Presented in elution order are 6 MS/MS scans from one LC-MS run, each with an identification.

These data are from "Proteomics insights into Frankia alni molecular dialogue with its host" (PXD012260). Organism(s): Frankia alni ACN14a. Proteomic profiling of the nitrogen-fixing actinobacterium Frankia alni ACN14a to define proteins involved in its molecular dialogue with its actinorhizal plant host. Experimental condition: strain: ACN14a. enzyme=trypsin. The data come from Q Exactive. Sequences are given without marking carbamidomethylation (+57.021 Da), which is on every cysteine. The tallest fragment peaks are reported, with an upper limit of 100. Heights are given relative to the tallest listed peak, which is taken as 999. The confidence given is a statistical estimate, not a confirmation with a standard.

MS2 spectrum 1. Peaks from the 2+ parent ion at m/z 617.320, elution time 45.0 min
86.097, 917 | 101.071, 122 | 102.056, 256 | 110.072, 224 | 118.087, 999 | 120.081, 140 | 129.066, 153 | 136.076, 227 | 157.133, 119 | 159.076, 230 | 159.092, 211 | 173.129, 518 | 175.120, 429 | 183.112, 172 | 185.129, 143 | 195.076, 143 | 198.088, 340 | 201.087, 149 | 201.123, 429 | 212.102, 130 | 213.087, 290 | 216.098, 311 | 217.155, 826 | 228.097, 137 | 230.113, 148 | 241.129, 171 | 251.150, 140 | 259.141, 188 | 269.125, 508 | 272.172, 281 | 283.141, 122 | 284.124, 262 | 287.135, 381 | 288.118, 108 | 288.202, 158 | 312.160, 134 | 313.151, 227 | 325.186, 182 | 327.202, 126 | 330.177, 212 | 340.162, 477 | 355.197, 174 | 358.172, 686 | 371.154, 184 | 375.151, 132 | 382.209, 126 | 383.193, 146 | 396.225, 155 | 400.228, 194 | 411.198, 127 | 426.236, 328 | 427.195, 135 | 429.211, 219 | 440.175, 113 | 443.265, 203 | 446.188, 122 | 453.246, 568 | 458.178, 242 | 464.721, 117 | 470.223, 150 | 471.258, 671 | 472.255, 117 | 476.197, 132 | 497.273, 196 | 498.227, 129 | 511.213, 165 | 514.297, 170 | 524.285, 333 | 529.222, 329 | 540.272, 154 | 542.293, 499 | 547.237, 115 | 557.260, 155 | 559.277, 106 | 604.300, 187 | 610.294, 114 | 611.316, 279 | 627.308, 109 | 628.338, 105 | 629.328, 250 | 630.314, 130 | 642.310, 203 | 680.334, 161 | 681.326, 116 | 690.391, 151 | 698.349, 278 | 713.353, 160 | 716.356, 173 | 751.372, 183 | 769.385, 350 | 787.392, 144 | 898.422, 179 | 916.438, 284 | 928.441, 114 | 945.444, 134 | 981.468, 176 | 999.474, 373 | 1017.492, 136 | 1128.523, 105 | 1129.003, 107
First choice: AGSAALASSAETVV (0.99)
Elemental formula: C51H88N14O21 | Explained intensity: 58% | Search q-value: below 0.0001 | From protein: Uridylate kinase (pyrH, Q0RBL9) | Location: 243-256 | Observed mass: 1232.625 Da | Residues the ladder does not order: A1-G2
Matched peaks: y1 (118.087) | y2 (217.155) | b2 (129.066) | b3 (216.098) | b4 (287.135) | b5 (358.172) | b6 (471.258) | b7 (542.293) | b8 (629.328) | b9 (716.356) | b10 (787.392) | b11 (916.438) | b12 (1017.492) | b3-H2O (198.088) | b4-H2O (269.125) | b5-H2O (340.162) | b6-H2O (453.246) | b7-H2O (524.285) | b8-H2O (611.316) | b9-H2O (698.349) | b10-H2O (769.385) | b11-H2O (898.422) | b12-H2O (999.474) | a2 (101.071) | a4 (259.141) | a5 (330.177) | a6 (443.265) | a7 (514.297) | internal AL-CO (157.133) | internal SA (159.076) | internal TV-CO (173.129) | internal TV-H2O (183.112) | internal AL (185.129) | internal AE (201.087) | internal TV (201.123) | internal SAA-H2O (212.102) | internal SAA (230.113) | internal SAE (288.118) | internal AALA (327.202) | internal SSAE (375.151) | imm(L/I) (86.097) | imm(E) (102.056)

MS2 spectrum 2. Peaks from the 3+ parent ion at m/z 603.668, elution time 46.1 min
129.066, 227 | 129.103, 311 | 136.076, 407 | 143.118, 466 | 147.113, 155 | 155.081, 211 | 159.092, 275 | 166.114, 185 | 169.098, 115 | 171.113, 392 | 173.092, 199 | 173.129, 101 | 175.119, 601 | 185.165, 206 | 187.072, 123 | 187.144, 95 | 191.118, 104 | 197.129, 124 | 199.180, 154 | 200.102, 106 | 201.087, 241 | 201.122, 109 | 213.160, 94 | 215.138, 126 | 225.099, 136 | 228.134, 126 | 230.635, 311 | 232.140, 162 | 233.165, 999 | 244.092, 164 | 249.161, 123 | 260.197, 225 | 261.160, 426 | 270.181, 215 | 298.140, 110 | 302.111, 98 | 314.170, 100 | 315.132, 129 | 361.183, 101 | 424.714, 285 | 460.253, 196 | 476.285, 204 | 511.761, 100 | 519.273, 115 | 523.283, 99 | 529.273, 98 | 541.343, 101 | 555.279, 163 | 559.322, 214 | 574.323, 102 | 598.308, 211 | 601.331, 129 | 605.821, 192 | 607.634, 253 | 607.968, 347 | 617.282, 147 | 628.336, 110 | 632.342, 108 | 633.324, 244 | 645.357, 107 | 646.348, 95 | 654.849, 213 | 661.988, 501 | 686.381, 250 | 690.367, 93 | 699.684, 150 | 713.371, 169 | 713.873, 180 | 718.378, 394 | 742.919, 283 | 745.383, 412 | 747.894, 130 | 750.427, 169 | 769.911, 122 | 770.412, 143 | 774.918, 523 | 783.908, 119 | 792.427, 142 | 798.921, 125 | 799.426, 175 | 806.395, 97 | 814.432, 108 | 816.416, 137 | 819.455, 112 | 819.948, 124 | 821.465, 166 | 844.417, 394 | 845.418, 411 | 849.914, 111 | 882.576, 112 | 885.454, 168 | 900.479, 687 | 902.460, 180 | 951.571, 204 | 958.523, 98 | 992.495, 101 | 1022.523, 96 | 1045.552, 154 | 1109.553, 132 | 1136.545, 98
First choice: FLLGLGVSHAELM[Oxidation]HIR (0.99)
Elemental formula: C82H133N23O21S | Explained intensity: 26% | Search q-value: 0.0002 | From protein: Luciferase-like domain-containing protein (FRAAL0072, Q0RUI5) | Location: 105-120 | Observed mass: 1807.982 Da | Residues the ladder does not order: F1-L2, G4-L5, G6-V7, E11-I15
Matched peaks: y1 (175.119) | y6 (814.432) | y7 (885.454) | y8 (1022.523) | y8++ (511.761) | y9 (1109.553) | y9++ (555.279) | y11++ (633.324) | y13++ (718.378) | y14++ (774.918) | b2 (261.160) | y6-CH4SO (750.427) | y7-CH4SO (821.465) | y8-CH4SO (958.523) | y9-CH4SO (1045.552) | y9-CH4SO++ (523.283) | y13-CH4SO++ (686.381) | y14-CH4SO++ (742.919) | a2 (233.165)

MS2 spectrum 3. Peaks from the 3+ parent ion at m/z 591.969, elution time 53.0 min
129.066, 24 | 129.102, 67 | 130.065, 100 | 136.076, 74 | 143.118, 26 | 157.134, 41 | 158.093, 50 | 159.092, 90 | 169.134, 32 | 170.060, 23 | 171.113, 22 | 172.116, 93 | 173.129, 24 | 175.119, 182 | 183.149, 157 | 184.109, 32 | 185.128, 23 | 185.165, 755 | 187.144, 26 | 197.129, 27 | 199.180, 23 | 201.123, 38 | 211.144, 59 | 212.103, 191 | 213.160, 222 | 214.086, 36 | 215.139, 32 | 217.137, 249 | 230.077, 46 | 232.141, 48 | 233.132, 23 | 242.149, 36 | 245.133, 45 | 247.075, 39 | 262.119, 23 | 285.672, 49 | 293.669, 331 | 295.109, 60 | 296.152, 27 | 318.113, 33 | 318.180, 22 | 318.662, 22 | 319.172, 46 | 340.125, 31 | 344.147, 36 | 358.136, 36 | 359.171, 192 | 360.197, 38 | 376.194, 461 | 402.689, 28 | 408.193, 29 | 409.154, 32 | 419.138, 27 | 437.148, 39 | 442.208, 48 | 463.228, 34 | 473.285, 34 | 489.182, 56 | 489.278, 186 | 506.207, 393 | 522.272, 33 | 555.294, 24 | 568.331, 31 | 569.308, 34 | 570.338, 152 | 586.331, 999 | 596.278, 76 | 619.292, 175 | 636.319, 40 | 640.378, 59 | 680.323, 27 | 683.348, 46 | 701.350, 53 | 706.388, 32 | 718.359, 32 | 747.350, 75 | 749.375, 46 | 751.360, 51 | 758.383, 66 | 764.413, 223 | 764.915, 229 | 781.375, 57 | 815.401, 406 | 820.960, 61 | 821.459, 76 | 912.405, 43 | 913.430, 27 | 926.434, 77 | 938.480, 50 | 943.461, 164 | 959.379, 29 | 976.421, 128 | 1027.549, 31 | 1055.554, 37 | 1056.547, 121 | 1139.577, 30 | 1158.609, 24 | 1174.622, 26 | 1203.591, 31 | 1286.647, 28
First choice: VIPNFM[Oxidation]IQGGDPLGSGR (0.99)
Elemental formula: C77H124N22O24S | Explained intensity: 65% | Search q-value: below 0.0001 | From protein: Peptidyl-prolyl cis-trans isomerase (fkpA, Q0RB00) | Location: 65-81 | Observed mass: 1772.885 Da | Residues the ladder does not order: V1-I2, P3-M6, G10-D11
Matched peaks: y1 (175.119) | y2 (232.141) | y3 (319.172) | y4 (376.194) | y5 (489.278) | y6 (586.331) | y6++ (293.669) | y8 (758.383) | y9 (815.401) | y10 (943.461) | y11 (1056.547) | y15++ (781.375) | b2 (213.160) | b6 (718.359) | y1-NH3 (158.093) | y4-NH3 (359.171) | y6-NH3 (569.308) | y7-H2O (683.348) | y10-NH3 (926.434) | y10-H2O++ (463.228) | y12-CH4SO (1139.577) | y13-CH4SO (1286.647) | y15-CH4SO++ (749.375) | a2 (185.165) | internal LG-CO (143.118) | internal LG (171.113) | internal IP-CO (183.149) | internal PN-CO (184.109) | internal IP (211.144) | internal PN (212.103) | internal GGD (230.077) | internal IQ (242.149) | internal NF (262.119) | internal FM[Oxidation] (295.109) | internal QGGD (358.136) | internal FM[Oxidation]I (408.193) | internal NFM[Oxidation] (409.154) | internal PNFM[Oxidation] (506.207) | internal PNFM[Oxidation]I (619.292) | internal PNFM[Oxidation]IQ (747.350)

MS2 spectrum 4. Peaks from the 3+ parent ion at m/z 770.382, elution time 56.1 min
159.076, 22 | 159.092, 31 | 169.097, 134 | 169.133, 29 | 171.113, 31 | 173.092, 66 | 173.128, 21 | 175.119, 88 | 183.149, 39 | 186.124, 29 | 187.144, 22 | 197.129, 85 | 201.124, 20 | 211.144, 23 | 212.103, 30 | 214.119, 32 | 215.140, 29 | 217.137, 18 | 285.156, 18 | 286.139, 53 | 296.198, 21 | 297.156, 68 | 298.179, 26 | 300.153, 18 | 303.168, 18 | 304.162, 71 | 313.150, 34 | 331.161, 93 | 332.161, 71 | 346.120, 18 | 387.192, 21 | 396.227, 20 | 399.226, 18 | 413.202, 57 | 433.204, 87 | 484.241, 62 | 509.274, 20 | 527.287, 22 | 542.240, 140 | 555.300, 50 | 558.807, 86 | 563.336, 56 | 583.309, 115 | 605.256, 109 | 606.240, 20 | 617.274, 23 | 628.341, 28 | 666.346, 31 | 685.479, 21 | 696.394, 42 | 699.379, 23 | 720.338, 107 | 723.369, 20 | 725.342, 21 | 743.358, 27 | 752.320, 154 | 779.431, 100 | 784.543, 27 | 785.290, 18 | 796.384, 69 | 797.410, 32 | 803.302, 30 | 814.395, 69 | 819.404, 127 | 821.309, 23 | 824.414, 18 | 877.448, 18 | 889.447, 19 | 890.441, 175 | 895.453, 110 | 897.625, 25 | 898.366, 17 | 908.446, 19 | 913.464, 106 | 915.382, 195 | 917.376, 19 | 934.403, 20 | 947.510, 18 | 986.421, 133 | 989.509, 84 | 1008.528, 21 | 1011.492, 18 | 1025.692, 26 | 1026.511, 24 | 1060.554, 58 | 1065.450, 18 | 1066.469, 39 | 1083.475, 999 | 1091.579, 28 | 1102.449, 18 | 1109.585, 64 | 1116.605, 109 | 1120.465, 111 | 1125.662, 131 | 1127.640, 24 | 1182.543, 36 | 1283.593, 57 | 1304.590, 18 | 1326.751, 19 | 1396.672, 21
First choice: ATGTPVTDAVITVPAYFGDEER (0.99)
Elemental formula: C102H157N25O36 | Explained intensity: 61% | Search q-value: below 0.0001 | From protein: Uncharacterized protein (FRAAL5893, Q0RDF1) | Location: 109-130 | Observed mass: 2308.124 Da | Residues the ladder does not order: A1-T2, G3-T4, P5-V6, T7-D8, G18-D19
Matched peaks: y1 (175.119) | y2 (304.162) | y3 (433.204) | y5 (605.256) | y6 (752.320) | y7 (915.382) | y8 (986.421) | y9 (1083.475) | y9++ (542.240) | y10 (1182.543) | y11 (1283.593) | y12 (1396.672) | b2 (173.092) | b4 (331.161) | b6 (527.287) | b8 (743.358) | b9 (814.395) | b10 (913.464) | y7-NH3 (898.366) | b3-H2O (212.103) | b4-H2O (313.150) | b6-H2O (509.274) | b8-H2O (725.342) | b9-H2O (796.384) | b10-H2O (895.453) | b11-H2O (1008.528) | b12-H2O (1109.585) | a4 (303.168) | internal TG (159.076) | internal PA (169.097) | internal PV-CO (169.133) | internal AV (171.113) | internal VT-CO (173.128) | internal IT-CO (187.144) | internal PV (197.129) | internal VT (201.124) | internal IT (215.140) | internal DAV (286.139) | internal PAY (332.161) | internal TPVT (399.226) | internal PVTD (413.202) | internal PVTDA (484.241) | internal PVTDAV (583.309)

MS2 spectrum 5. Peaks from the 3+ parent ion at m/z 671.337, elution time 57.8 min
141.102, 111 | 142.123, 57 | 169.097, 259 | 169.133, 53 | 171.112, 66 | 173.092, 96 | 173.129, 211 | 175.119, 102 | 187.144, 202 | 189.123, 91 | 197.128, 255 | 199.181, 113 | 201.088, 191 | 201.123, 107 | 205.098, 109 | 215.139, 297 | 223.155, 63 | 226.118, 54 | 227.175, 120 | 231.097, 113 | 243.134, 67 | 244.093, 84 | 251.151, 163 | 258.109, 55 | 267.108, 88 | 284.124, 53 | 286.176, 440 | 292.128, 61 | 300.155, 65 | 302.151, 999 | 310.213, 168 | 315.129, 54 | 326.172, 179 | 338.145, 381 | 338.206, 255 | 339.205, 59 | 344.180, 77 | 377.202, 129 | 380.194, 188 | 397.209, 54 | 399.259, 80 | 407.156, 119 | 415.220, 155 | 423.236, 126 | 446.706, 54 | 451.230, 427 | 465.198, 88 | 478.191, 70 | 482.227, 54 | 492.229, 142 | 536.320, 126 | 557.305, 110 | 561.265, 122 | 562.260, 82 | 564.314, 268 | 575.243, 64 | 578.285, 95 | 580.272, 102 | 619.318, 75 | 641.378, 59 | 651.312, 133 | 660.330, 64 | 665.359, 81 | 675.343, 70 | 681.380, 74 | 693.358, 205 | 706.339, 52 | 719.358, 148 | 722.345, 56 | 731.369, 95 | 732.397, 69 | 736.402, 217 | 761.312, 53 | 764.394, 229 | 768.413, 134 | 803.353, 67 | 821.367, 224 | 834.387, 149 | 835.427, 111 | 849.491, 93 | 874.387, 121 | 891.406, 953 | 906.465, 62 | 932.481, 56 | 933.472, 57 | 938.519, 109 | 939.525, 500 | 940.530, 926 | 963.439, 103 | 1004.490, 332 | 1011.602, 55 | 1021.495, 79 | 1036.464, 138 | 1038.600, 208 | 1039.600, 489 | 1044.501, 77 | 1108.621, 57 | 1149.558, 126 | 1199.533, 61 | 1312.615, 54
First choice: ITEAYGADAAAEIAEHLPAV (0.99)
Elemental formula: C89H138N22O31 | Explained intensity: 20% | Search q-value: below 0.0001 | From protein: Adenosine kinase (adoK, Q0RFH7) | Location: 314-333 | Observed mass: 2010.989 Da | Residues the ladder does not order: I1-T2, G6-A7, A11-E12, A19-V20
Matched peaks: y2 (189.123) | y3 (286.176) | y4 (399.259) | y5 (536.320) | y6 (665.359) | y7 (736.402) | y8 (849.491) | b2 (215.139) | b3 (344.180) | b4 (415.220) | b5 (578.285) | b7 (706.339) | b8 (821.367) | b10 (963.439) | y2-H2O (171.112) | b2-H2O (197.128) | b3-H2O (326.172) | b4-H2O (397.209) | b8-H2O (803.353) | b9-H2O (874.387) | a2 (187.144)
Looks chimeric with: TVSPQLYIAVGISGAIQHR (3+), giving y1 (175.119) | b2 (201.123) | y6 (681.380) | y7 (768.413) | y9 (938.519) | y11 (1108.621)

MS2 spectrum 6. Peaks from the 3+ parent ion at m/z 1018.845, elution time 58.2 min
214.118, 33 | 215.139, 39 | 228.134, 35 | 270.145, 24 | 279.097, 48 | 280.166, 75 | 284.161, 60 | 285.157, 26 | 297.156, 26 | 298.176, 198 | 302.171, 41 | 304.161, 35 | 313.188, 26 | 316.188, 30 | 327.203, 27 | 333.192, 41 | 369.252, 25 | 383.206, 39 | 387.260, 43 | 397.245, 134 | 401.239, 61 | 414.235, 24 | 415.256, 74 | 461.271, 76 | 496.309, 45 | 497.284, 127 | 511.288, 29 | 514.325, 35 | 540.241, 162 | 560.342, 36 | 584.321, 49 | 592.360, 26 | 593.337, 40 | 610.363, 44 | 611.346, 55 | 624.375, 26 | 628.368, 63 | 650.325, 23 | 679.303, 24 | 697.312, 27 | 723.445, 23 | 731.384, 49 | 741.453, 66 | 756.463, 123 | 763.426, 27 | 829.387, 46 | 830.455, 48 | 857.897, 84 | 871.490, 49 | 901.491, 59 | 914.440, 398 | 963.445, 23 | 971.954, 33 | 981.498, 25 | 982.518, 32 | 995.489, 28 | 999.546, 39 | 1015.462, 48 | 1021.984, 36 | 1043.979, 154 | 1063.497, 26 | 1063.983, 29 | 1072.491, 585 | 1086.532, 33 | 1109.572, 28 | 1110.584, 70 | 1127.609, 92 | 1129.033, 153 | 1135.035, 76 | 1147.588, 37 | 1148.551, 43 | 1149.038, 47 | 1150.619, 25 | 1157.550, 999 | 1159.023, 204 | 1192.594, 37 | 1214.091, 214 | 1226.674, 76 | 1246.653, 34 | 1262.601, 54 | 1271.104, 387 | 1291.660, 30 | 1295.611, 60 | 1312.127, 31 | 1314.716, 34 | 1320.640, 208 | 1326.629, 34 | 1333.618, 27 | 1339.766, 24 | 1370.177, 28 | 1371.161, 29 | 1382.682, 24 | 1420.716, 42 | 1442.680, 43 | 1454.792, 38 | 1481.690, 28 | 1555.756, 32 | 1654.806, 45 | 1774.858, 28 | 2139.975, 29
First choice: ITTVVNIGIGGSDLGPAMAYEALRDYSDR (0.99)
Elemental formula: C132H212N36O45S | Explained intensity: 66% | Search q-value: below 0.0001 | From protein: Glucose-6-phosphate isomerase (pgi, Q0RUK4) | Location: 166-194 | Observed mass: 3053.513 Da | Residues the ladder does not order: I1-T2, P16-E21, A22-D25, Y26-R29
Matched peaks: y4 (540.241) | y8 (995.489) | y14++ (829.387) | y15++ (857.897) | y16++ (914.440) | y17++ (971.954) | y18++ (1015.462) | y19++ (1043.979) | y20++ (1072.491) | y21++ (1129.033) | y22++ (1157.550) | y23++ (1214.091) | y24++ (1271.104) | y25++ (1320.640) | y26++ (1370.177) | b2 (215.139) | b3 (316.188) | b4 (415.256) | b5 (514.325) | b6 (628.368) | b7 (741.453) | y17-NH3++ (963.445) | y20-NH3++ (1063.983) | y22-NH3++ (1149.038) | y24-NH3++ (1262.601) | y25-NH3++ (1312.127) | b3-H2O (298.176) | b4-H2O (397.245) | b5-H2O (496.309) | b6-H2O (610.363) | b6-NH3 (611.346) | b7-H2O (723.445) | a4 (387.260) | internal VN (214.118) | internal NI (228.134) | internal DY (279.097) | internal TTV-H2O (284.161) | internal NIG (285.157) | internal TTV (302.171) | internal VVN (313.188) | internal VNI (327.203) | internal TTVV (401.239) | internal TVVN (414.235)